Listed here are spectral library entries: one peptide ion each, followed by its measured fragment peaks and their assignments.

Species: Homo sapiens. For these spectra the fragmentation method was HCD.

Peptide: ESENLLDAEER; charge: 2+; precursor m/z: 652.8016
102.055:0.31 a1
129.102:0.06
136.075:0.19
147.113:0.05
159.112:0.09
171.076:0.12
171.112:0.05
173.128:0.17
175.119:0.19 y1
181.060:0.09
183.112:0.12
187.107:0.05
189.087:0.12 a2
199.071:0.31 b2-H2O
200.139:0.08 internal NL-CO
201.123:0.25
217.081:0.15 b2
226.082:0.11 internal EN-H2O
228.134:0.08 internal NL
235.144:0.12
244.092:0.19 internal EN
261.155:0.07
282.181:0.21
294.144:0.05
304.161:0.26 y2
310.103:0.11
312.155:0.05
328.113:0.17 b3-H2O
331.124:0.06 internal SEN
339.166:0.05 internal ENL-H2O
357.176:0.05 internal ENL
362.203:0.11
379.124:0.05
397.134:0.06
414.161:0.07
424.145:0.09
425.128:0.05
433.203:0.12 y3
433.240:0.06
442.156:0.28 b4-H2O
443.136:0.09 b4-NH3
460.166:0.06 b4
504.240:0.50 y4
510.217:0.06
527.245:0.05
528.227:0.06
555.240:0.29 b5-H2O
573.250:0.09 b5
619.267:0.95 y5
623.302:0.06
676.324:0.09
677.328:0.09
731.403:0.08
732.350:1.00 y6
742.336:0.06
839.387:0.12
840.390:0.24
845.435:0.25 y7
959.477:0.24 y8
1002.448:0.08
1003.452:0.30
1088.520:0.08 y9
1102.521:0.11
1189.553:0.11
Match confidence: 0.99